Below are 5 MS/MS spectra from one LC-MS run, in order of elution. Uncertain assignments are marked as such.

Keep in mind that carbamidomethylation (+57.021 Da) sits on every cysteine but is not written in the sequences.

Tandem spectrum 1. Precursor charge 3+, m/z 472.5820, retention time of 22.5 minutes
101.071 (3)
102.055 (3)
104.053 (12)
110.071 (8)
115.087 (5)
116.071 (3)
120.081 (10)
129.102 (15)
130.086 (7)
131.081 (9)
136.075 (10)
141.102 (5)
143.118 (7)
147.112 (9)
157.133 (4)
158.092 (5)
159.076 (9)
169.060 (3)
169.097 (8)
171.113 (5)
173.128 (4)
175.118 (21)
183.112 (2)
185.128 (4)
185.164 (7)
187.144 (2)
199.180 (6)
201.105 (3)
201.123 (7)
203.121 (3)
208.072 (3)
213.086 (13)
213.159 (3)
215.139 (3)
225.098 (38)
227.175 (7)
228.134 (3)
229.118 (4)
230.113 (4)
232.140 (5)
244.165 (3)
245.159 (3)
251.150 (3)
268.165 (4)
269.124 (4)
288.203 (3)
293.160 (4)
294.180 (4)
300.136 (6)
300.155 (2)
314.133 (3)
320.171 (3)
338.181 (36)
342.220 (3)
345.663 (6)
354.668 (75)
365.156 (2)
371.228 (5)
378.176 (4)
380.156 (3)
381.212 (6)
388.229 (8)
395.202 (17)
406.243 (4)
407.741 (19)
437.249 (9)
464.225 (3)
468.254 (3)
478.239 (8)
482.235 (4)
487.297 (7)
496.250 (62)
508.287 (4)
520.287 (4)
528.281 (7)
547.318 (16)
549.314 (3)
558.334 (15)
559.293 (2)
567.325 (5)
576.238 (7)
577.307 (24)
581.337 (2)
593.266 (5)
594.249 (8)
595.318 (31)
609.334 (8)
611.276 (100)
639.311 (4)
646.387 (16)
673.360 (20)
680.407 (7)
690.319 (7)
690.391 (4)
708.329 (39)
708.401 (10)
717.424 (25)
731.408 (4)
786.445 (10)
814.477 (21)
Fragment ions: 611.276: y5, 354.668: y6²⁺, 496.250: y4, 708.329: y6, 225.098: b2, 338.181: b3, 595.318: b6, 577.307: b6-H2O, 175.118: y1, 395.202: y3, 213.086: internal PD, 136.075: immonium Y, 708.401: b7, 159.076: internal TG, 437.249: b4, 131.081: internal TG-CO, 594.249: y5-NH3, 478.239: y4-H2O, 110.071: immonium H, 143.118: internal GL-CO, 185.164: internal IV-CO, 690.319: y6-H2O, 680.407: a7, 201.123: internal VT, 345.663: y6-H2O²⁺, 567.325: a6, 158.092: y1-NH3, 593.266: y5-H2O, 371.228: internal IVTG, 232.140: y2, 171.113: internal GL, 378.176: y3-NH3, 520.287: b5-H2O, 173.128: internal VT-CO, 690.391: b7-H2O, 268.165: internal GLP, 213.159: internal IV, 320.171: b3-H2O, 314.133: internal PDT, 251.150: internal HI, 183.112: internal VT-H2O
Top candidate: SHIVTGLPDTYGR
Match confidence: secure
Elemental formula: C62H98N18O20 | Precursor mass error: +2.6 ppm | Precursor neutral mass: 1414.724 Da | Order not shown by the fragments: S1-H2, T5-G6

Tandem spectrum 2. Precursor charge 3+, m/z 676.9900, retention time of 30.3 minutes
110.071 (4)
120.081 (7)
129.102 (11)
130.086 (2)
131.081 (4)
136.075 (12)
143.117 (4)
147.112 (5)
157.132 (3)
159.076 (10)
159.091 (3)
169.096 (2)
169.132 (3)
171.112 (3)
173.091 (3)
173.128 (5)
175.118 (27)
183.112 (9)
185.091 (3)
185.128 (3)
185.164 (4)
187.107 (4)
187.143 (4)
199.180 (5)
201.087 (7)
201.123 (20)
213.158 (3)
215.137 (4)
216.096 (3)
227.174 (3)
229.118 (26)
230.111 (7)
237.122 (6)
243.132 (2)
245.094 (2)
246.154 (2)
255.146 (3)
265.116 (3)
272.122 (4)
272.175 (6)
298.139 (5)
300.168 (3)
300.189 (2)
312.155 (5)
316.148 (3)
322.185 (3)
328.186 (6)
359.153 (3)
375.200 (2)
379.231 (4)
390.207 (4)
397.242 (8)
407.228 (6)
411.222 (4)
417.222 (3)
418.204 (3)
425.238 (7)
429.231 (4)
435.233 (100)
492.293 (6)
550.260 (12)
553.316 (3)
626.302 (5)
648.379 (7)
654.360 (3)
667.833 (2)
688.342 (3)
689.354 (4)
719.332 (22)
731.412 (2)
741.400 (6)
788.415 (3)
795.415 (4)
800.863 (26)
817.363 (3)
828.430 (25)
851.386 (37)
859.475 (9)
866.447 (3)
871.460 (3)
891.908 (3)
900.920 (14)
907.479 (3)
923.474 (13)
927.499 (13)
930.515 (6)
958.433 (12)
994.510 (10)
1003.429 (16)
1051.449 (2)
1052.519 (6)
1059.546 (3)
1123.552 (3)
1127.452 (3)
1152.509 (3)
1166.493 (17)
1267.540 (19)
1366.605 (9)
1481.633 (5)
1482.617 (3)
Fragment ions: no assignments
Top candidate: none found
Precursor neutral mass: 2027.948 Da

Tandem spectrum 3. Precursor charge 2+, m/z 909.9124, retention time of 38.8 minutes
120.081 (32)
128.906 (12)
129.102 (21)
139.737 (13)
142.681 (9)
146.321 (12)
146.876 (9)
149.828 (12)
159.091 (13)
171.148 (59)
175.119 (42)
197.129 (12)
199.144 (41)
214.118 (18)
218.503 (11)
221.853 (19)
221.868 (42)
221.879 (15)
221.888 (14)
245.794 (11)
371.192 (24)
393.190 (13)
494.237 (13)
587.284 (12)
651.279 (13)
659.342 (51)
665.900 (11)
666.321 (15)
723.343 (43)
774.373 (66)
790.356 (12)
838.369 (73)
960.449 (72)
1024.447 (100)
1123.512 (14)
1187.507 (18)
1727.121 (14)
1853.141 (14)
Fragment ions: no assignments
Top candidate: unassigned
Precursor neutral mass: 1817.810 Da

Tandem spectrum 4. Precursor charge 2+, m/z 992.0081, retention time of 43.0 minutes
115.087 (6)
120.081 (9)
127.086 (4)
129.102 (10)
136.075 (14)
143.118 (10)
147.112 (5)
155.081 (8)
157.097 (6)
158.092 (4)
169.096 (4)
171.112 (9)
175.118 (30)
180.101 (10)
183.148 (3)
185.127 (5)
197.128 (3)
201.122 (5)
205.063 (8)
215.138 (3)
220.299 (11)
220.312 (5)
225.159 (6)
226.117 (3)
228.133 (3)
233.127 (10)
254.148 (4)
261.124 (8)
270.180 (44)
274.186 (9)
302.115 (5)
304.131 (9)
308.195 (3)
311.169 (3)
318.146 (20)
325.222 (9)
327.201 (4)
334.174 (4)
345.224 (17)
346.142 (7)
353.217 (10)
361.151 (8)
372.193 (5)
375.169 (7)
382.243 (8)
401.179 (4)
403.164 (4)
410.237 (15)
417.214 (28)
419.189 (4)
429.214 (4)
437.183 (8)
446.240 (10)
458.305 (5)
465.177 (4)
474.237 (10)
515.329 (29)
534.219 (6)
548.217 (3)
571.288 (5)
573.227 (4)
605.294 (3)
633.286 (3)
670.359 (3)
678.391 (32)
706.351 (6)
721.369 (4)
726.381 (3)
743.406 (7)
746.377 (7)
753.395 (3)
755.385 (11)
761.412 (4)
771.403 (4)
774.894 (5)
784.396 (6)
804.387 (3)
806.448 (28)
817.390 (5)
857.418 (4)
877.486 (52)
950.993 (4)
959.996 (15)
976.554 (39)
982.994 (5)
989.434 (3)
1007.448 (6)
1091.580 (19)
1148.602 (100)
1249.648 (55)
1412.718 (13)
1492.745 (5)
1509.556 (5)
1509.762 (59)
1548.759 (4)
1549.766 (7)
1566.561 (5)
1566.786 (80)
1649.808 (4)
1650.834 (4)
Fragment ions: no assignments
Top candidate: unidentified
Precursor neutral mass: 1982.002 Da

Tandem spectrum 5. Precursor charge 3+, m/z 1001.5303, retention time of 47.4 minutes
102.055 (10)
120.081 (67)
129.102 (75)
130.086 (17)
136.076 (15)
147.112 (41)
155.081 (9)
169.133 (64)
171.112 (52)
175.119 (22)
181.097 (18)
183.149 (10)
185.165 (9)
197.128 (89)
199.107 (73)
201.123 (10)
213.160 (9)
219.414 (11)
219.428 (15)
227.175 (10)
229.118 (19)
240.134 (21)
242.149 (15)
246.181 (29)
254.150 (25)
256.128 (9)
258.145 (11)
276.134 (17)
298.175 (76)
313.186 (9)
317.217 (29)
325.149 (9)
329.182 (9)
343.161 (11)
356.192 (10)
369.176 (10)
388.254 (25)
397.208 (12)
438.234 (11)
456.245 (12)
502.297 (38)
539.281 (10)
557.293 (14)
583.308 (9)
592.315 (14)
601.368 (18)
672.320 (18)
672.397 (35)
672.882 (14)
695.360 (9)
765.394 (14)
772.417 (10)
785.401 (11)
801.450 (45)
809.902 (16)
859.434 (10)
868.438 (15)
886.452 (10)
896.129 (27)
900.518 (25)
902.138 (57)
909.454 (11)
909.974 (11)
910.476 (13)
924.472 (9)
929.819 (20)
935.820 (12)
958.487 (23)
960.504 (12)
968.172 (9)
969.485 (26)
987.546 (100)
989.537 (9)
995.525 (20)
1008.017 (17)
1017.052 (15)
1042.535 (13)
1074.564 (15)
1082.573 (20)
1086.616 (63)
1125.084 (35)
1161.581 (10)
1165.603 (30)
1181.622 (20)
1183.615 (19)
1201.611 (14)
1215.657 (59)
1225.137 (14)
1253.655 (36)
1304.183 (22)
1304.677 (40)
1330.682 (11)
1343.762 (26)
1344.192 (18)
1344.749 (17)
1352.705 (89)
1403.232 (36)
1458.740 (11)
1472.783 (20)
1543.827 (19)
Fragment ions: 987.546: y10, 197.128: b2, 1352.705: y26²⁺, 298.175: b3, 129.102: y1-H2O, 199.107: internal PT, 120.081: immonium F, 169.133: a2, 1086.616: y11, 1215.657: y12, 902.138: y26³⁺, 171.112: internal AV, 801.450: y8, 147.112: y1, 1304.677: y25²⁺ M+1, 502.297: y5, 1253.655: y24²⁺, 1403.232: y27²⁺, 672.397: y7, 1125.084: y21²⁺, 1165.603: b22²⁺, 246.181: y2, 317.217: y3, 969.485: b10, 1343.762: y13, 900.518: y9, 388.254: y4, 958.487: b18²⁺, 1304.183: y25²⁺, 240.134: internal EK-H2O, 1082.573: b11, 995.525: p-NH3³⁺, 1472.783: y14, 1181.622: y22²⁺, 1543.827: y15, 229.118: internal DL, 1183.615: b12, 601.368: y6, 181.097: internal PT-H2O, 1344.192: y26-NH3²⁺, 130.086: y1-NH3, 1008.017: b19²⁺, 276.134: internal FQ, 1017.052: y19²⁺, 1074.564: y20²⁺, 242.149: internal AAV, 1225.137: y23²⁺, 557.293: internal PTGSLT, 910.476: y17²⁺ M+1, 1042.535: b20-H2O²⁺, 935.820: y27³⁺, 456.245: internal PTGSL, 960.504: y18²⁺, 397.208: internal PTPT, 258.145: internal EK, 1458.740: b14, 343.161: internal PTGS, 1330.682: b13, 909.974: y17²⁺, 201.123: internal SL, 772.417: y15²⁺, 356.192: internal AVNA, 102.055: immonium E, 968.172: y28³⁺, 256.128: internal PTG, 329.182: internal AEK
Top candidate: VPTPTGSLTDLTFQAEKEVSVEAVNAAVK at M+1
Match confidence: secure
Elemental formula: C132H217N33O46 | Precursor neutral mass: 3001.569 Da (M+1 peak) | Order not shown by the fragments: none

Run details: Experimental condition: organism: Homo sapiens; material: ancient dental calculus; protein fraction: insoluble (GuHCl). Proteolysis: trypsin.